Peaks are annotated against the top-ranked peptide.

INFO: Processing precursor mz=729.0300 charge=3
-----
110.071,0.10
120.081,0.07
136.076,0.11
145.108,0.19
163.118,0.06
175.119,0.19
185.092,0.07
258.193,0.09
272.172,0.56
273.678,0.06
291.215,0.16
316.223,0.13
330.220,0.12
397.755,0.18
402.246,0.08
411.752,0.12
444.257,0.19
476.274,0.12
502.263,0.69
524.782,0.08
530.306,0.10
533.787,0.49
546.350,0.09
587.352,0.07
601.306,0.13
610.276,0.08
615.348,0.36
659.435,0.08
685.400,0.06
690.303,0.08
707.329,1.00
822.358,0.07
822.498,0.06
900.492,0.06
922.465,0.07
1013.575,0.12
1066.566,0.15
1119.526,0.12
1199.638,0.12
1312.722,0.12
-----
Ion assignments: 175.119 [y1] | 610.276 [y4] | 707.329 [y5] | 822.358 [y6] | 1119.526 [y9] | 546.350 [b2] | 273.678 [b2(2+)] | 659.435 [b3] | 330.220 [b3(2+)] | 822.498 [b4] | 411.752 [b4(2+)] | 476.274 [b5(2+)] | 1066.566 [b6] | 533.787 [b6(2+)] | 690.303 [y5-NH3] | 524.782 [b6-H2O(2+)] | 185.092 [int PS] | 120.081 [imm F] | 136.076 [imm Y] | 145.108 [cleaved tag]
Sequence: [iTRAQ4plex]-EK[iTRAQ4plex]LYEDPSIDPFQC[Carbamidomethyl]R (prob. 99%)
Modified residues: an iTRAQ 4-plex tag on the N-terminus, an iTRAQ 4-plex tag on K2 and carbamidomethylation on C14 | Formula: C91[13C]6H149N23[15N]2O30S | Calculated mass: 2184.0765 Da | Precursor mass error: -3.8 ppm | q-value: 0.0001 | Organism: Mus musculus | Precursor neutral mass: 2184.068 Da | Specificity: one end was not made by the enzyme

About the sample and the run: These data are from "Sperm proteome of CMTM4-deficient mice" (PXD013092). The sample was prepared from Mus musculus. Conditions of this sample: material: sperm; itraq mix: Cmtm4 knockout and wild type. Digestion protease: trypsin. The experiment used Q Exactive as its mass spectrometer.